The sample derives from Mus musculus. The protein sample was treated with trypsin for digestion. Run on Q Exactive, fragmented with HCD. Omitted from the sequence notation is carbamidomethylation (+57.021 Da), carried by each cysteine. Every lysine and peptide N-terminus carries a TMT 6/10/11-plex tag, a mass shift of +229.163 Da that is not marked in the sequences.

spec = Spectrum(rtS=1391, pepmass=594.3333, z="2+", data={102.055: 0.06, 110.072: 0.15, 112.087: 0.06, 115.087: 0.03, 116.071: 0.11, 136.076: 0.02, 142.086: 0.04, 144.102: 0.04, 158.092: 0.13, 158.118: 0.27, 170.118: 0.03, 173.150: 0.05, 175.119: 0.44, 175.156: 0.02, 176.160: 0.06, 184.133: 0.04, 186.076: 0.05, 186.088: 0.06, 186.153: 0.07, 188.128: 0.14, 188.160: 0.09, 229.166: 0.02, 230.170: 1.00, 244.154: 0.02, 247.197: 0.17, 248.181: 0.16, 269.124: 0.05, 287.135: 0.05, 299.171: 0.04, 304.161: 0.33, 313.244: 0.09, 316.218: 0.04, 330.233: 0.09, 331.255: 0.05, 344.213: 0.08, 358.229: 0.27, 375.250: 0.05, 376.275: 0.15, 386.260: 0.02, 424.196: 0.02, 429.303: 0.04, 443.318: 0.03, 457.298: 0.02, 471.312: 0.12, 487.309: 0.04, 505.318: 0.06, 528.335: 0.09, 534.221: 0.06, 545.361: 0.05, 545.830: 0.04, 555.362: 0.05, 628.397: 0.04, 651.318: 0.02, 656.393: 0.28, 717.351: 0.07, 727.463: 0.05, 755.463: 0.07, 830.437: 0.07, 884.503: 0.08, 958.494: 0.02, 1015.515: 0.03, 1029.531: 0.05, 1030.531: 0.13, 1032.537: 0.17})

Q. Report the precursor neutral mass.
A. 1186.652 Da, found by subtracting 1.00728 from the m/z and multiplying the difference by 2.

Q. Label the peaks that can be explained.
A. 175.119 [y1 +R], 304.161 [y2 +E], 717.351 [y6], 830.437 [y7 +L], 358.229 [b1 +Q], 471.312 [b2 +L], 528.335 [b3 +G], 656.393 [b4 +Q], 755.463 [b5 +V], 884.503 [b6 +E], 158.092 [y1-NH3], 287.135 [y2-NH3], 330.233 [a1], 443.318 [a2], 628.397 [a4], 727.463 [a5], 299.171 [internal-LGQ], 102.055 [imm(E)], 112.087 [imm(R-NH3)], 230.170 [tag ion]

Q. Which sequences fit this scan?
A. QLGQVEER
Est. probability: 0.99
Other contenders: -